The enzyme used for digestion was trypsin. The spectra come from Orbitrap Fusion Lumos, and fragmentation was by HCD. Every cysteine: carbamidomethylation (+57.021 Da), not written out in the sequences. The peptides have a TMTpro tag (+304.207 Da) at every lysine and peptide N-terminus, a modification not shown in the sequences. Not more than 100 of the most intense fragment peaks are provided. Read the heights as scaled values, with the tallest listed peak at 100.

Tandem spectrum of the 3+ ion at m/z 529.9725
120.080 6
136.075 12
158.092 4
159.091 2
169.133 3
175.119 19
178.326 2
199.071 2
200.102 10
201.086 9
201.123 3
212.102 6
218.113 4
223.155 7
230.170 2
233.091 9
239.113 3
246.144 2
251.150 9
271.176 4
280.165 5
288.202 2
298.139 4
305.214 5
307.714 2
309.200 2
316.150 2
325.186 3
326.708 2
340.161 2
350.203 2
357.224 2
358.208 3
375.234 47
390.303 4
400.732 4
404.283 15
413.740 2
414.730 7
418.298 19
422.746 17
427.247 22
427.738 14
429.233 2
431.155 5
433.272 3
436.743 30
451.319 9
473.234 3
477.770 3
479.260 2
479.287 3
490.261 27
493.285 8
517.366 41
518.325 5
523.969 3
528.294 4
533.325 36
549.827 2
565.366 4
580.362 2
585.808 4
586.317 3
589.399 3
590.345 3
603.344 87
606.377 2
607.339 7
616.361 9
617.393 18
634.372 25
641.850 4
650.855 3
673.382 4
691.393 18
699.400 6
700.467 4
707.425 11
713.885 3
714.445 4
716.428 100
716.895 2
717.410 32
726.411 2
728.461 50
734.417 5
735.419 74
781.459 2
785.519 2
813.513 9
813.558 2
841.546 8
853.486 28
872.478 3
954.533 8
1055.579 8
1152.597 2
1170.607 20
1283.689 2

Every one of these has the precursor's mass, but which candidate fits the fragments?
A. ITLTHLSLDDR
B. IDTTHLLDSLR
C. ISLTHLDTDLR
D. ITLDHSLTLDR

Choice B, IDTTHLLDSLR. Series b and y, matched ions: 4 for A, 24 for B, 6 for C and 4 for D.

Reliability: secure, 99%
Matched peaks: 175.119 y1, 288.202 y2, 375.234 y3, 490.261 y4, 603.344 y5, 716.428 y6, 853.486 y7, 427.247 y7++, 954.533 y8, 477.770 y8++, 1055.579 y9, 528.294 y9++, 1170.607 y10, 585.808 y10++, 418.298 b1, 533.325 b2, 634.372 b3, 735.419 b4, 872.478 b5, 436.743 b5++, 493.285 b6++, 549.827 b7++, 607.339 b8++, 650.855 b9++, 158.092 y1-NH3, 271.176 y2-NH3, 357.224 y3-H2O, 358.208 y3-NH3, 473.234 y4-NH3, 586.317 y5-NH3, 699.400 y6-NH3, 350.203 y6-NH3++, 1152.597 y10-H2O, 616.361 b3-H2O, 717.410 b4-H2O, 427.738 b5-H2O++, 641.850 b9-H2O++, 390.303 a1, 606.377 a3, 707.425 a4, 523.969 precursor-H2O+++, 201.123 internal SL, 223.155 internal HL-CO, 239.113 internal TH, 251.150 internal HL, 298.139 internal LDS-H2O, 316.150 internal LDS, 340.161 internal TTH, 429.233 internal LLDS, 479.260 internal HLLD, 305.214 whole tag